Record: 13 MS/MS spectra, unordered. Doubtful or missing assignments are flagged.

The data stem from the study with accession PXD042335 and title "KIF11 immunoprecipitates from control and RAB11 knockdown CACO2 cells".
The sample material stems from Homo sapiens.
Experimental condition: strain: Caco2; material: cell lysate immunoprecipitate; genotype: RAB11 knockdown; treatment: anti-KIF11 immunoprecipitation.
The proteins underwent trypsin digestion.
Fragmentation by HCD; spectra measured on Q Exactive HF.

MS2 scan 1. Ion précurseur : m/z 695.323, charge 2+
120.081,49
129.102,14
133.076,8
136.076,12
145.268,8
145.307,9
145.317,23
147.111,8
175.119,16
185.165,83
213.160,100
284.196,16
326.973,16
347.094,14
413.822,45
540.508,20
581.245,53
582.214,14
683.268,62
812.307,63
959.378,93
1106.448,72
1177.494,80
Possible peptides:
* VLAFFETDM(diox)ER | 0.85
Mods: dioxidation on M9; Intensity explained: 74%; Bonds covered: 7 of 10; Species: Homo sapiens
Ion assignments: 175.119 y1, 582.214 y4, 683.268 y5, 812.307 y6, 959.378 y7, 1106.448 y8, 1177.494 y9, 213.160 b2, 284.196 b3, 185.165 a2, 120.081 imm. F

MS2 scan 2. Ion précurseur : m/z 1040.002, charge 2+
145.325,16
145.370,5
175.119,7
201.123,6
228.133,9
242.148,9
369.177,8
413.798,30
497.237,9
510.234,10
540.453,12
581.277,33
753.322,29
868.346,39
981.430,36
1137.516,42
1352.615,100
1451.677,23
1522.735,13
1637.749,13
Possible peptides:
* LSLQDAVSQGVIDQDM(diox)ATR | 0.85
Mods: dioxidation on M16; Intensity explained: 73%; Bonds covered: 11 of 18; Species: Homo sapiens
Ion assignments: 175.119 y1, 510.234 y4, 753.322 y6, 868.346 y7, 981.430 y8, 1137.516 y10, 1352.615 y12, 1451.677 y13, 1522.735 y14, 1637.749 y15, 201.123 b2, 242.148 LQ internal

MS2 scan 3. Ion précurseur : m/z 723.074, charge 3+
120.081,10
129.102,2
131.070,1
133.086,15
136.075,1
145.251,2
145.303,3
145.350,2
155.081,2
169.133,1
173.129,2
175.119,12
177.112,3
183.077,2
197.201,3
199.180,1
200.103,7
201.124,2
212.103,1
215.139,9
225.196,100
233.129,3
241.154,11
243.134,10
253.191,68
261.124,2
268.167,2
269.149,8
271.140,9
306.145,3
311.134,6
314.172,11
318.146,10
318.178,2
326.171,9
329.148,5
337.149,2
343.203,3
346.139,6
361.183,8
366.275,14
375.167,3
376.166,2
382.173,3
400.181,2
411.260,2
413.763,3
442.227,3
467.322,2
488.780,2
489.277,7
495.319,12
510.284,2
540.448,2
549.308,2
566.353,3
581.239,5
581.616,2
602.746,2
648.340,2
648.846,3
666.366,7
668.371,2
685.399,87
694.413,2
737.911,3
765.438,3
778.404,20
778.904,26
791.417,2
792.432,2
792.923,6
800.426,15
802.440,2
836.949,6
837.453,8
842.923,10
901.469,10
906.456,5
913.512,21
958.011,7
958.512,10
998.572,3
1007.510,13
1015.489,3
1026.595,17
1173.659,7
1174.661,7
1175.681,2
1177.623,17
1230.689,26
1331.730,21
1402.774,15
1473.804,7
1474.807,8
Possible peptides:
* (+26)-LLLEAQAATGFLLDPVKGER | 0.85
Mods: an acetaldehyde adduct on the N-terminus; Intensity explained: 72%; Bonds covered: 16 of 19; Species: Homo sapiens
Ion assignments: 175.119 y1, 361.183 y3, 489.277 y4, 685.399 y6, 343.203 y6²⁺, 800.426 y7, 913.512 y8, 1026.595 y9, 1173.659 y10, 1230.689 y11, 1331.730 y12, 666.366 y12²⁺, 1402.774 y13, 1473.804 y14, 836.949 y16²⁺, 901.469 y17²⁺, 958.011 y18²⁺, 253.191 b2, 366.275 b3, 495.319 b4, 566.353 b5, 694.413 b6, 668.371 y6-NH3, 792.432 y15-H2O²⁺, 792.923 y15-NH3²⁺, 225.196 a2, 467.322 a4, 200.103 AQ internal, 215.139 LE-CO internal, 243.134 LE internal, 271.140 AQA internal, 306.145 TGF internal, 311.134 EAQ-H2O internal, 314.172 LEA internal, 318.178 GFL internal, 326.171 LDP internal, 329.148 EAQ internal, 400.181 EAQA internal, 442.227 LEAQ internal, 120.081 imm. F, 837.453 y16²⁺+i, 958.512 y18²⁺+i, 1174.661 y10+i, 1474.807 y14+i

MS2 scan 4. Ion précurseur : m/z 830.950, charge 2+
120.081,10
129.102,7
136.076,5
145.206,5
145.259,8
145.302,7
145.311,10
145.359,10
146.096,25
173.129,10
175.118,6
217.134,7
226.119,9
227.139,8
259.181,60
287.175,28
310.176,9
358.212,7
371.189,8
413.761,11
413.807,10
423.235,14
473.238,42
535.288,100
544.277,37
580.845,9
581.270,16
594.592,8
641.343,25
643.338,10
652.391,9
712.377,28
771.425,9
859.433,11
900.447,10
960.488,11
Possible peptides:
* (+26)-LFADAVQELLPQYK | 0.90
Mods: an acetaldehyde adduct on the N-terminus; Intensity explained: 54%; Bonds covered: 7 of 13; Species: Homo sapiens
Ion assignments: 310.176 y2, 535.288 y4, 287.175 b2, 358.212 b3, 473.238 b4, 544.277 b5, 900.447 b8, 129.102 y1-H2O, 259.181 a2, 226.119 PQ internal, 120.081 imm. F, 136.076 imm. Y

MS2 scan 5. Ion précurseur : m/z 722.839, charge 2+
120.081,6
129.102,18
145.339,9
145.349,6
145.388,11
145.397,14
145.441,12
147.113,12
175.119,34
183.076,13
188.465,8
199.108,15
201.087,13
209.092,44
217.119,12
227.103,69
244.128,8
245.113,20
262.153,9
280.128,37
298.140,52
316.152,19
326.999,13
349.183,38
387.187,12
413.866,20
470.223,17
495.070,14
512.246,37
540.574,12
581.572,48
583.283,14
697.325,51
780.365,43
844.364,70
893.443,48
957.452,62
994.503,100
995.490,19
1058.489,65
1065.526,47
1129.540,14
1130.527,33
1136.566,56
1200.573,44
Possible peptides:
* (ac)-TTAATLM(ox)NAYSSR | 0.80
Ion assignments: 175.119 y1, 262.153 y2, 349.183 y3, 512.246 y4, 583.283 y5, 697.325 y6, 844.364 y7, 957.452 y8, 1058.489 y9, 1129.540 y10, 1200.573 y11, 245.113 b2, 316.152 b3, 387.187 b4, 780.365 y7-CH4SO, 893.443 y8-CH4SO, 1065.526 y10-CH4SO, 1136.566 y11-CH4SO, 227.103 b2-H2O, 298.140 b3-H2O, 470.223 b5-H2O, 217.119 a2, 244.128 TAA internal

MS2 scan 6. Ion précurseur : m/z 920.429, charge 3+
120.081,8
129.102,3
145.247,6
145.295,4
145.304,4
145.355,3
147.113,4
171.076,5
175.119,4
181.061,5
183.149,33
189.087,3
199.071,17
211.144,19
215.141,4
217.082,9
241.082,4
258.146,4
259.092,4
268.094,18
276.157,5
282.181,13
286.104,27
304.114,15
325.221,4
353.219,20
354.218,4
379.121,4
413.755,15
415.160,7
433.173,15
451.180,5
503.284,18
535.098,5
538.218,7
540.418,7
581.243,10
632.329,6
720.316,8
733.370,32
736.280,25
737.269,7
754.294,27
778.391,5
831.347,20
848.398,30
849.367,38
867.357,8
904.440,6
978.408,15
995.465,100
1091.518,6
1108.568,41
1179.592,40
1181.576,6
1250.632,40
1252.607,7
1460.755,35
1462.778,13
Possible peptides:
* (ac)-SSSFSDTLEESSPIAAIFDTENLEK | 0.90
Mods: acetylation on the N-terminus; Intensity explained: 80%; Bonds covered: 17 of 24; Species: Homo sapiens
Ion assignments: 147.113 y1, 276.157 y2, 503.284 y4, 632.329 y5, 733.370 y6, 848.398 y7, 995.465 y8, 1108.568 y9, 1179.592 y10, 1250.632 y11, 1460.755 y13, 217.082 b2, 304.114 b3, 451.180 b4, 538.218 b5, 754.294 b7, 867.357 b8, 129.102 y1-H2O, 258.146 y2-H2O, 1091.518 y9-NH3, 199.071 b2-H2O, 286.104 b3-H2O, 433.173 b4-H2O, 736.280 b7-H2O, 849.367 b8-H2O, 978.408 b9-H2O, 189.087 a2, 183.149 PI-CO internal, 211.144 PI internal, 215.141 TL internal, 241.082 EE-H2O internal, 259.092 EE internal, 282.181 PIA internal, 353.219 PIAA internal, 120.081 imm. F

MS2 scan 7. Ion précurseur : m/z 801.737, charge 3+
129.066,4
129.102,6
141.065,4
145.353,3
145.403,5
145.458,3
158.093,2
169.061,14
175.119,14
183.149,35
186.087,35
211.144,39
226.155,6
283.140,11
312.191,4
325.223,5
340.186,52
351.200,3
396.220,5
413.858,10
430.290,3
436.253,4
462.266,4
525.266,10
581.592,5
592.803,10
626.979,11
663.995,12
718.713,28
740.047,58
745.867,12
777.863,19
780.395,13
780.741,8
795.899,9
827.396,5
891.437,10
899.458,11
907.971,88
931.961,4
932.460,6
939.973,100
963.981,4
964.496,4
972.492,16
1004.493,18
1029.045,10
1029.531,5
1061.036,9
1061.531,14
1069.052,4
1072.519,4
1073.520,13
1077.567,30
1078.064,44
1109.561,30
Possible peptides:
* GQPLEPKVYTM(diox)GPPREELSSR | 0.35
Ion assignments: 175.119 y1, 462.266 y4, 777.863 y13²⁺, 827.396 y14²⁺, 891.437 y15²⁺, 939.973 y16²⁺, 1004.493 y17²⁺, 1061.036 y18²⁺, 1109.561 y19²⁺, 740.047 y19³⁺, 186.087 b2, 283.140 b3, 396.220 b4, 525.266 b5, 169.061 b2-NH3, 158.093 a2, 325.223 PKV internal, 340.186 PLE internal, 1061.531 y18²⁺+i

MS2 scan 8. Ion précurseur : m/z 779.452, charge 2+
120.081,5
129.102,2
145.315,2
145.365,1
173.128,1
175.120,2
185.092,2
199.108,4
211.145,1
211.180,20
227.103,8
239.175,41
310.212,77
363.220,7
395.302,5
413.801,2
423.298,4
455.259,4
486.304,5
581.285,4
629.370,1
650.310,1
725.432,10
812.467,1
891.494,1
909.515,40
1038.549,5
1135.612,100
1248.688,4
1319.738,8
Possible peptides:
* (+26)-VLALPEPSPAAPTLR | 0.85
Mods: an acetaldehyde adduct on the N-terminus; Intensity explained: 95%; Bonds covered: 9 of 14; Species: Homo sapiens
Ion assignments: 175.120 y1, 486.304 y4, 725.432 y7, 363.220 y7²⁺, 812.467 y8, 909.515 y9, 455.259 y9²⁺, 1038.549 y10, 1135.612 y11, 1248.688 y12, 1319.738 y13, 239.175 b2, 310.212 b3, 423.298 b4, 891.494 y9-H2O, 211.180 a2, 395.302 a4, 185.092 PS internal, 199.108 PT internal, 211.145 LP internal, 227.103 PE internal

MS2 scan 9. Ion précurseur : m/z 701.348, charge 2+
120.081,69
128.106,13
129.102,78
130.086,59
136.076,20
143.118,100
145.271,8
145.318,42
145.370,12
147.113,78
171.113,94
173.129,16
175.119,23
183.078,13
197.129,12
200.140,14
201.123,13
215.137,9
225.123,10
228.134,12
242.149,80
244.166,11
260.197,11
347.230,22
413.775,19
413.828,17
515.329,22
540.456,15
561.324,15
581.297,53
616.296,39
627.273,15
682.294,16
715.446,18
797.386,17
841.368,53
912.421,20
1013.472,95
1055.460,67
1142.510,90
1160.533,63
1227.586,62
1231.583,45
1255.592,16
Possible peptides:
* GLAFTDVDVDSIK with a sodium ion in place of a proton (+21.982 Da); the site is not settled | 0.90
Species: Homo sapiens
Ion assignments: 147.113 y1, 260.197 y2, 347.230 y3, 561.324 y5, 797.386 y7, 912.421 y8, 1013.472 y9, 1160.533 y10, 1231.583 y11, 616.296 y11²⁺, 171.113 b2, 242.149 b3, 841.368 b8, 1055.460 b10, 1142.510 b11, 1255.592 b12, 129.102 y1-H2O, 130.086 y1-NH3, 143.118 a2, 1227.586 a12, 173.129 SI-CO internal, 201.123 SI internal, 120.081 imm. F

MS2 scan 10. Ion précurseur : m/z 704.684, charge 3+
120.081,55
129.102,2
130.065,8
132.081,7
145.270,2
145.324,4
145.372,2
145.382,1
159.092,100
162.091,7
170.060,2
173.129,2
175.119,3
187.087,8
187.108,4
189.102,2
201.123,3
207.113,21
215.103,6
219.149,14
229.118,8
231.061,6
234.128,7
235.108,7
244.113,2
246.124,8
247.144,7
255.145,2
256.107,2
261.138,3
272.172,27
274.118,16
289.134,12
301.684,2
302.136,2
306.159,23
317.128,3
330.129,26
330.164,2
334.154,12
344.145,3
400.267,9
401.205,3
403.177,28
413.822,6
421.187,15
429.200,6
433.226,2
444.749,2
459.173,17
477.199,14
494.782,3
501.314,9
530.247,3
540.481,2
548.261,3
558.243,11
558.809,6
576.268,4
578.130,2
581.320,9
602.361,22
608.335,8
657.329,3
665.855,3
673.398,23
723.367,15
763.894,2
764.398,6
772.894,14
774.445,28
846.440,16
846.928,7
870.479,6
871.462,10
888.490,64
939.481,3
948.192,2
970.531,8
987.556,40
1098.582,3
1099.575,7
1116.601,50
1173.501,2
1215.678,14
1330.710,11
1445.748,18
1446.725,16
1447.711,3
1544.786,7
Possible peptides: unassigned

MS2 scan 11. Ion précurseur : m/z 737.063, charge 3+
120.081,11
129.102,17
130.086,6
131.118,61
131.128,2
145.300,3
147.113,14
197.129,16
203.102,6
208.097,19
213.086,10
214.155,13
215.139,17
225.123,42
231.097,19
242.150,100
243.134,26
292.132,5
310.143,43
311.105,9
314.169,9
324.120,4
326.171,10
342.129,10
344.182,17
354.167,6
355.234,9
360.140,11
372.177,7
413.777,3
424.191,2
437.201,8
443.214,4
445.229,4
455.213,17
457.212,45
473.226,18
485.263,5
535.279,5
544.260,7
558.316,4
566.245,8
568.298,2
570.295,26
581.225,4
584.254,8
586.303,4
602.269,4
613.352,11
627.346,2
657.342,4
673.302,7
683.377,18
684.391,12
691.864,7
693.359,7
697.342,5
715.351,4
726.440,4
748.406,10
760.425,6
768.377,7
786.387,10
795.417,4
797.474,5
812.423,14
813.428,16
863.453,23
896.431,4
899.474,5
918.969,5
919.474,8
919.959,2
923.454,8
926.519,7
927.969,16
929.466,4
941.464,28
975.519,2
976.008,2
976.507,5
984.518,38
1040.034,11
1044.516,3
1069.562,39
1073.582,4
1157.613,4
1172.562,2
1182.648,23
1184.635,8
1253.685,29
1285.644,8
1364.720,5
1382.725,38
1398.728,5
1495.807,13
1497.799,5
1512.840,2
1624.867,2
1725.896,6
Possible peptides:
* LQLETEIEALKEELLFM(diox)K | 0.90
Mods: dioxidation on M17; Intensity explained: 72%; Bonds covered: 15 of 17; Species: Homo sapiens
Ion assignments: 147.113 y1, 310.143 y2, 457.212 y3, 570.295 y4, 683.377 y5, 812.423 y6, 941.464 y7, 1069.562 y8, 535.279 y8²⁺, 1182.648 y9, 1253.685 y10, 627.346 y10²⁺, 1382.725 y11, 691.864 y11²⁺, 1495.807 y12, 748.406 y12²⁺, 1725.896 y14, 863.453 y14²⁺, 927.969 y15²⁺, 984.518 y16²⁺, 242.150 b2, 355.234 b3, 129.102 y1-H2O, 130.086 y1-NH3, 292.132 y2-H2O, 923.454 y7-H2O, 1364.720 y11-H2O, 918.969 y15-H2O²⁺, 975.519 y16-H2O²⁺, 976.008 y16-NH3²⁺, 1040.034 y17-NH3²⁺, 225.123 b2-NH3, 568.298 b5-NH3, 697.342 b6-NH3, 214.155 a2, 203.102 ET-CO internal, 213.086 ET-H2O internal, 215.139 LE-CO internal, 231.097 ET internal, 243.134 LE internal, 311.105 FM(diox) internal, 314.169 IEA internal, 326.171 LET-H2O internal, 342.129 ETE-H2O internal, 344.182 LET internal, 354.167 EIE-H2O internal, 360.140 ETE internal, 372.177 EIE internal, 424.191 LFM(diox) internal, 443.214 EIEA internal, 473.226 LETE internal, 485.263 EELL internal, 120.081 imm. F, 919.474 y15-H2O²⁺+i, 976.507 y16-NH3²⁺+i

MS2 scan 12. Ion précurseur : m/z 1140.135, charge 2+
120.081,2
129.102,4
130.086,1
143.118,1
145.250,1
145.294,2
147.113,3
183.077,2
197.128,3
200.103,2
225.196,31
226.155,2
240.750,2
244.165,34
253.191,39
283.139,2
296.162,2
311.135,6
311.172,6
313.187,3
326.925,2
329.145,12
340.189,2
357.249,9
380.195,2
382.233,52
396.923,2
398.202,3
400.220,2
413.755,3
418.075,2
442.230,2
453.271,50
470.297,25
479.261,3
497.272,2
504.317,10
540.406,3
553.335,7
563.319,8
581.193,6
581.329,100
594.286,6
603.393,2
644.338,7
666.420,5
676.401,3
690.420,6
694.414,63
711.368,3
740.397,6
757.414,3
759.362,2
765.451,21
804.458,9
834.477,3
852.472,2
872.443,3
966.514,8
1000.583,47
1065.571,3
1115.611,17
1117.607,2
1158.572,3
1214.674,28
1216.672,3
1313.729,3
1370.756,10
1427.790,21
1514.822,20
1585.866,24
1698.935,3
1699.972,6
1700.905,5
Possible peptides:
* (+26)-LLEAQIASGGVVDPVNSVFLPK | 0.90
Mods: an acetaldehyde adduct on the N-terminus; Intensity explained: 85%; Bonds covered: 18 of 21; Species: Homo sapiens
Ion assignments: 147.113 y1, 244.165 y2, 357.249 y3, 504.317 y4, 603.393 y5, 690.420 y6, 804.458 y7, 1000.583 y9, 1115.611 y10, 1214.674 y11, 1370.756 y13, 1427.790 y14, 1514.822 y15, 1585.866 y16, 1698.935 y17, 253.191 b2, 382.233 b3, 453.271 b4, 581.329 b5, 694.414 b6, 765.451 b7, 129.102 y1-H2O, 130.086 y1-NH3, 226.155 y2-H2O, 563.319 b5-H2O, 676.401 b6-H2O, 834.477 b8-H2O, 225.196 a2, 553.335 a5, 666.420 a6, 197.128 PV internal, 200.103 AQ internal, 311.135 EAQ-H2O internal, 311.172 PVN internal, 313.187 AQI internal, 329.145 EAQ internal, 398.202 PVNS internal, 400.220 QIAS internal, 442.230 LEAQ internal, 497.272 PVNSV internal, 644.338 PVNSVF internal, 120.081 imm. F

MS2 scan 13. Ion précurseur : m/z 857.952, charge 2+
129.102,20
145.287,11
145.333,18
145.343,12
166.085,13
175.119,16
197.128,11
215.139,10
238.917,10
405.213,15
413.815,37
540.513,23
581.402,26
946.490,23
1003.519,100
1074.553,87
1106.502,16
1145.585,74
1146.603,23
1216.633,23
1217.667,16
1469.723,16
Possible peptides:
* LTVGQAAAGGSGNLLTER | 0.90
Mods: none; Intensity explained: 60%; Bonds covered: 8 of 17; Species: Homo sapiens
Ion assignments: 175.119 y1, 405.213 y3, 946.490 y9, 1003.519 y10, 1074.553 y11, 1145.585 y12, 1216.633 y13, 215.139 b2, 197.128 b2-H2O